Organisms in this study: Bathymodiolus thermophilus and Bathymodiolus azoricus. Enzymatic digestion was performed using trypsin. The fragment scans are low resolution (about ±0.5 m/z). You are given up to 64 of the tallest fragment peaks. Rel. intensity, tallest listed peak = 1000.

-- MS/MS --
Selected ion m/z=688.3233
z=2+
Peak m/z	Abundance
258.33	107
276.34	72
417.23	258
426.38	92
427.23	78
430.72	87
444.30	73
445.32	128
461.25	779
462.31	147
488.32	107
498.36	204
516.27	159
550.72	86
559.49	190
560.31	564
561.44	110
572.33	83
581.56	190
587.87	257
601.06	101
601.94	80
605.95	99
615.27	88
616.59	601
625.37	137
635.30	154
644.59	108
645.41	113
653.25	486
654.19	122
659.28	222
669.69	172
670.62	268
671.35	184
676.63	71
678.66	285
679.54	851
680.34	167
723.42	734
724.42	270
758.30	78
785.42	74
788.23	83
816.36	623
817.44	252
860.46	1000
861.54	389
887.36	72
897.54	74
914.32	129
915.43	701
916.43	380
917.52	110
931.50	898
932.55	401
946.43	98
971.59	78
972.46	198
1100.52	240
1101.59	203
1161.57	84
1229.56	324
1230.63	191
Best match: SGGGWAHYVGQEK [99%]
Chemical formula: C61H86N18O19
Cleavages seen: 11 of 12
Precursor neutral mass: 1374.632 Da
Order taken from the database: S1-G2
Peak assignments: 860.46 is y7+, 931.50 is y8+, 679.54 is p-H2O++, 461.25 is y4+, 723.42 is y6+, 915.43 is b9+, 816.36 is b8+, 616.59 is y11++, 560.31 is y5+, 653.25 is b7+, 932.55 is y8+ isotope, 861.54 is y7+ isotope, 916.43 is b9+ isotope, 1229.56 is b12+, 724.42 is y6+ isotope, 417.23 is a5+, 587.87 is y10++, 817.44 is b8+ isotope, 1100.52 is b11+, 1101.59 is b11+ isotope, 972.46 is b10+, 1230.63 is b12+ isotope, 559.49 is y9++, 516.27 is b6+, 635.30 is b7-H2O+, 462.31 is y4+ isotope, 445.32 is b5+, 654.19 is b7+ isotope, 561.44 is y5+ isotope, 615.27 is b12++, 430.72 is y7++, 897.54 is b9-H2O+, 444.30 is y4-NH3+, 276.34 is y2+, 887.36 is a9+